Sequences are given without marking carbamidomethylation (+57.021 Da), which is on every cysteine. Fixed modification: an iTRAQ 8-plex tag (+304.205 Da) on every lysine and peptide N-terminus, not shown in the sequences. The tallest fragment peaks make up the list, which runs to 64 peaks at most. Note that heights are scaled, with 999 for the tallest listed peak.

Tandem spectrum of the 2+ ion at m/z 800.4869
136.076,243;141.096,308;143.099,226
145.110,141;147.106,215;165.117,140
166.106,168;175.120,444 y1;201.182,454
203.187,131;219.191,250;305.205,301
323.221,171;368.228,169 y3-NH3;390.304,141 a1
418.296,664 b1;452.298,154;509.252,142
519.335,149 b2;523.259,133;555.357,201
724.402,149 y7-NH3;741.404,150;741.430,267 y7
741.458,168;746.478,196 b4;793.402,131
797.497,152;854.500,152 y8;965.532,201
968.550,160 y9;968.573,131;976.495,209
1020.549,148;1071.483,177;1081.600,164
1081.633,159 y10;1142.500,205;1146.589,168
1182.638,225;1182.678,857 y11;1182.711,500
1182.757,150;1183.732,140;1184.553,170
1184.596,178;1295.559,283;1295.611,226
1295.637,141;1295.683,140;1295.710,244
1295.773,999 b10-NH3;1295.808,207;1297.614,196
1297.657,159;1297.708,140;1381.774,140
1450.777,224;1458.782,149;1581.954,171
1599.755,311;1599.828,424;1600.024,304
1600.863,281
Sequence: ITLNLPASTPLR
Conf.: firm
Elemental formula: C65[13C]7H126N19[15N]O20; Error: -4.4 ppm; Backbone bonds with an ion: 6 of 11; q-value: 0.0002; Protein: Ubiquitin carboxyl-terminal hydrolase 47 (USP47, A0ABI7XNR2); Species: Felis catus; Neutral mass: 1598.959 Da

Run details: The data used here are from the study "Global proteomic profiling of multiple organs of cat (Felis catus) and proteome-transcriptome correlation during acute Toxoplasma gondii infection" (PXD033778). Sample from Felis catus. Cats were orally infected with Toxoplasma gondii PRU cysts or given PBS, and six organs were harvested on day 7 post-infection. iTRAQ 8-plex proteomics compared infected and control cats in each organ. Experimental condition: time: 7 days post-infection. Cleaved with trypsin. Source instrument: TripleTOF 5600.